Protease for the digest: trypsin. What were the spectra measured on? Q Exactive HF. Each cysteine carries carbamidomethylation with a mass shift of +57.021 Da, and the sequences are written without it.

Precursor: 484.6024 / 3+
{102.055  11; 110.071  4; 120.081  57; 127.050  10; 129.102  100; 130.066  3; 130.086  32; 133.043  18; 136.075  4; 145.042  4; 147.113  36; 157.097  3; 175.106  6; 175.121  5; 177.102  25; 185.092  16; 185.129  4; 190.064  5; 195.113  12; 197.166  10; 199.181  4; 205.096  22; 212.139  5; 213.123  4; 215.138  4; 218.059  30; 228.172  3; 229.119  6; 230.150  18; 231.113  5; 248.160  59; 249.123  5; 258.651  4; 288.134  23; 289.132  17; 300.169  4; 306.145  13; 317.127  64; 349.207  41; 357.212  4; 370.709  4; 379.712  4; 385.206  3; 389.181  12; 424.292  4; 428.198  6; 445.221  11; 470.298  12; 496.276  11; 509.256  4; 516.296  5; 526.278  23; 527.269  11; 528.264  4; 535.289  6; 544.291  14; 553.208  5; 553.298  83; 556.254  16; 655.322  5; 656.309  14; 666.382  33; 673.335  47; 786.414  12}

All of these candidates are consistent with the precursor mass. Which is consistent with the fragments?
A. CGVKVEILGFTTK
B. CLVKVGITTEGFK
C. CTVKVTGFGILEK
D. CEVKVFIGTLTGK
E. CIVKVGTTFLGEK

The answer is A, CGVKVEILGFTTK. Counting the matched b and y ions gives 13 for A, 1 for B, 1 for C, 1 for D and 2 for E.

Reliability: secure
Fragment annotation:
- 147.11: y1
- 248.16: y2
- 349.21: y3
- 175.11: y3++
- 496.28: y4
- 553.30: y5
- 666.38: y6
- 218.06: b2
- 317.13: b3
- 445.22: b4
- 544.29: b5
- 673.34: b6
- 786.41: b7
- 129.10: y1-H2O
- 130.09: y1-NH3
- 230.15: y2-H2O
- 535.29: y5-H2O
- 428.20: b4-NH3
- 526.28: b5-H2O
- 527.27: b5-NH3
- 655.32: b6-H2O
- 656.31: b6-NH3
- 133.04: a1
- 190.06: a2
- 289.13: a3
- 516.30: a5
- 157.10: internal-GV
- 177.10: internal-GF-CO
- 205.10: internal-GF
- 228.17: internal-VK
- 229.12: internal-VE
- 231.11: internal-FT-H2O
- 249.12: internal-FT
- 288.13: internal-GFT-H2O
- 306.15: internal-GFT
- 357.21: internal-KVE
- 470.30: internal-KVEI
- 102.06: E immonium
- 120.08: F immonium